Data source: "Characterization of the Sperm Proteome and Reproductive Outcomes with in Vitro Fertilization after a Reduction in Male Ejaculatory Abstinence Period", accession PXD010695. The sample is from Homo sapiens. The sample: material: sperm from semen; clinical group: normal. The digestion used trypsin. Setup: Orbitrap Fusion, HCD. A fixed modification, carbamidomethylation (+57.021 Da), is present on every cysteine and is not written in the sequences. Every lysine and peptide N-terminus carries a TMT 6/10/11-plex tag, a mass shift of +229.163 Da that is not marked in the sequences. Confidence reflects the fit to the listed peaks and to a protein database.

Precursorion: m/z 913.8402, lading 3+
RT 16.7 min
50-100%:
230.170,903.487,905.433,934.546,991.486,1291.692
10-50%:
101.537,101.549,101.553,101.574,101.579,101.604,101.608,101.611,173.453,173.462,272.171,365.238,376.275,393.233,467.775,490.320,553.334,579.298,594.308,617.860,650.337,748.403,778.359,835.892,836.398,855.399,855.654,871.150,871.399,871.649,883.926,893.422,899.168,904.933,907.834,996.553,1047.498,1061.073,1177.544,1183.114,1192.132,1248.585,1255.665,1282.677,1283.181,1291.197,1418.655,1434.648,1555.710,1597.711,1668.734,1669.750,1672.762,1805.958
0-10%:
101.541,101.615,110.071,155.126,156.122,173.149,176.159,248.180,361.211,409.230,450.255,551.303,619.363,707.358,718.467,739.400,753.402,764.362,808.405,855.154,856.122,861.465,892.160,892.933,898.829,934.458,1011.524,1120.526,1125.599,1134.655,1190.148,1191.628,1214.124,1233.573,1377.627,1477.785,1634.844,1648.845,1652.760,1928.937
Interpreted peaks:
mz,ion
230.170,intact tag
361.211,b1
376.275,y1
467.775,b4^2+
490.320,y2
553.334,y5^2+
617.860,y6^2+
619.363,y3
718.467,b2
739.400,y8^2+
748.403,y4
753.402,b9^2+
903.487,y11^2+
907.834,precursor-H2O^3+
934.546,b4
996.553,b11^2+
1011.524,y13^2+
1061.073,b12^2+
1125.599,b13^2+
1134.655,b6
1190.148,y14^2+
1477.785,y8
1634.844,b10
1805.958,y11
Sequences that fit: {"MKTN(deam)SLQNEEKEENK": "secure, 99%"}
Molecular formula: C105[13C]16H203N25[15N]4O39S; Precursor mass error: +2.0 ppm; Bonds covered: 11 of 14; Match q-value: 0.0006; Taxon: Homo sapiens; Order not fixed by the main ion series: T3-N4, S5-L6, N8-E9